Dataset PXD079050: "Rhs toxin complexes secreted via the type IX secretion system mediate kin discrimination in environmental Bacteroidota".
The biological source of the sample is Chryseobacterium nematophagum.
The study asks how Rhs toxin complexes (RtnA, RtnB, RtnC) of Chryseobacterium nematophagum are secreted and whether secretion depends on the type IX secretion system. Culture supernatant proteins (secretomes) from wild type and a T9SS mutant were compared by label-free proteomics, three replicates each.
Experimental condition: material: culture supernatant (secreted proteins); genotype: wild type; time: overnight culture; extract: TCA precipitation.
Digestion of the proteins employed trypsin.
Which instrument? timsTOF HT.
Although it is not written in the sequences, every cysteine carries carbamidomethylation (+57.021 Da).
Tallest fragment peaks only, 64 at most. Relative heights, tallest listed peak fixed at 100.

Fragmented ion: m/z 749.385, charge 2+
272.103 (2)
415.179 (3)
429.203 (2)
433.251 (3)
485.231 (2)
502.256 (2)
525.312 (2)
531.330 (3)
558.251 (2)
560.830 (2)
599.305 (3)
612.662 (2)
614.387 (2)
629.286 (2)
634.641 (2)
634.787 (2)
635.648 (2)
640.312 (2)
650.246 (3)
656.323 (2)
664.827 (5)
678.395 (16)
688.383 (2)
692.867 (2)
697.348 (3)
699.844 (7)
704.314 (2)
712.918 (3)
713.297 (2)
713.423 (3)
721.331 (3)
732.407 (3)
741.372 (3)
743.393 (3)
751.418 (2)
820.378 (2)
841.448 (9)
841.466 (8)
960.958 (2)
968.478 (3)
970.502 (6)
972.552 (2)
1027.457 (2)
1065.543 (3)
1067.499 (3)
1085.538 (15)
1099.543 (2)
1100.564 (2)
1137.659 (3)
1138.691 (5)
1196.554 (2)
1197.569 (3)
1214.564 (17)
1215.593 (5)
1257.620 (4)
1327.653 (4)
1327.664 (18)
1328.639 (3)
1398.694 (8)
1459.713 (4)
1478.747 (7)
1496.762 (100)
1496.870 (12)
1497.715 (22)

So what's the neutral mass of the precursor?
By the relation M = (m/z − 1.00728) × 2, M is 1496.755 Da.

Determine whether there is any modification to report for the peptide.
No modification to report.

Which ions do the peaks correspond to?
531.330 is y4; 678.395 is y5; 699.844 is y11++; 820.378 is b7; 841.448 is y6; 970.502 is y7; 1067.499 is y8-H2O; 1085.538 is y8; 1196.554 is y9-H2O; 1214.564 is y9; 1327.653 is y10; 1398.694 is y11

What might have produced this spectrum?
VALEDEYFVERK, firm